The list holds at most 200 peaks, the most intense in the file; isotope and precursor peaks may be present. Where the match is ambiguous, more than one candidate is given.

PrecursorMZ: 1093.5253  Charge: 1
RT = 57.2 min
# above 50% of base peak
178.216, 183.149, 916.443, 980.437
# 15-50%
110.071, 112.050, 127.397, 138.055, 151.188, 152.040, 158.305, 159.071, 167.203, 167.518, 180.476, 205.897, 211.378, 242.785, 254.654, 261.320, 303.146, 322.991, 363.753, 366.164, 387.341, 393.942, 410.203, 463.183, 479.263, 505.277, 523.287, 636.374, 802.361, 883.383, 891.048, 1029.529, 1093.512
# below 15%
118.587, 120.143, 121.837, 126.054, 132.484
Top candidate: LPPNTIM(ox)EY
Conf.: very high
Lower-ranked matches: n/a
Precursor error: +1.7 ppm
Cleavages seen: 4 of 8
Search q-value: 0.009
Stretches of unproven order: P3-T5, M7-Y9
Explained peaks:
916.443  y_8-CH4SO
980.437  y_8
183.149  a_2
505.277  b_5-H2O
883.383  y_7
523.287  b_5
410.203  internal PPNT
1029.529  p-CH4SO
636.374  b_6

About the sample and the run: Origin (species): Homo sapiens. Conditions of this sample: extract: HLA-I bound peptides (immunoprecipitation). A protease was not used on the sample before the peptides were measured. The fragmentation method was HCD, and the measurements were made on Orbitrap Fusion Lumos.